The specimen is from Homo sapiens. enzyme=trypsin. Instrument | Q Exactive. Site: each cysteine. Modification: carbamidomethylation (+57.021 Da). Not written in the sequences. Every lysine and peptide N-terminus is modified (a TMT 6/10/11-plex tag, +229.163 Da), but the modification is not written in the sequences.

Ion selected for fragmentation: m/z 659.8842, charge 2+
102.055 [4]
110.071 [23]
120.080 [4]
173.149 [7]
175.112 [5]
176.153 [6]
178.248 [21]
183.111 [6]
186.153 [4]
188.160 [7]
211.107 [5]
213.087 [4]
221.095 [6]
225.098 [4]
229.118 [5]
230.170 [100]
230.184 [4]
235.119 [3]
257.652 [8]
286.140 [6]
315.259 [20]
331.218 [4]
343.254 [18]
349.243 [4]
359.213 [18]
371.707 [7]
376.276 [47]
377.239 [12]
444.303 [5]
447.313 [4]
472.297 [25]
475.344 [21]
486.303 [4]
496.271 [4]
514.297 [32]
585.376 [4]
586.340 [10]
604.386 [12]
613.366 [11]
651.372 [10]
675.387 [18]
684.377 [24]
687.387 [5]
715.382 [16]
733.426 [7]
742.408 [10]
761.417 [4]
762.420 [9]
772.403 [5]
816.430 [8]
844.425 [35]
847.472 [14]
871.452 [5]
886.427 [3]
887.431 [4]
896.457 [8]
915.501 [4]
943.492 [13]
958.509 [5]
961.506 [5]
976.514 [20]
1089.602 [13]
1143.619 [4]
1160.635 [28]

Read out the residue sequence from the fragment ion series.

At charge 2+, a precursor m/z of 659.8842 gives a neutral mass of 1317.754 Da.

The y ions, taken from the C-terminus, build up from water plus a proton (19.018):
y1 376.276: +357.258 = K(+229.16)
y2 475.344: +99.068 = V
y3 604.386: +129.042 = E
y4 733.426: +129.040 = E
y5 847.472: +114.046 = N
y6 976.514: +129.042 = E
Subtracting the last y ion from MH+: 342.25 = L/I with the terminal +229.16

b series, N-terminal residue first, counted from a proton (1.007):
b1 343.254: +342.247 = L/I with the terminal +229.16
b2 472.297: +129.043 = E
b3 586.340: +114.043 = N
b4 715.382: +129.042 = E
b5 844.425: +129.043 = E
b6 943.492: +99.067 = V
Gap from the last b ion to MH+ - H2O: 357.26 = K(+229.16)

IENEEVK matches; calculated mass 1317.755 Da. The steps do not tell L from I, so the letters chosen there are not shown by the ladders.

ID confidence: 0.99
Peak annotations:
immonium E: 102.06
whole tag: 230.17
a1: 315.26
b1: 343.25
y1: 376.28
a2: 444.30
b2: 472.30
y2: 475.34
b3: 586.34
y3: 604.39
parent-NH3 2+: 651.37
a4: 687.39
b4: 715.38
y4: 733.43
a5: 816.43
b5: 844.43
y5: 847.47
a6: 915.50
b6: 943.49
y6-H2O: 958.51
y6: 976.51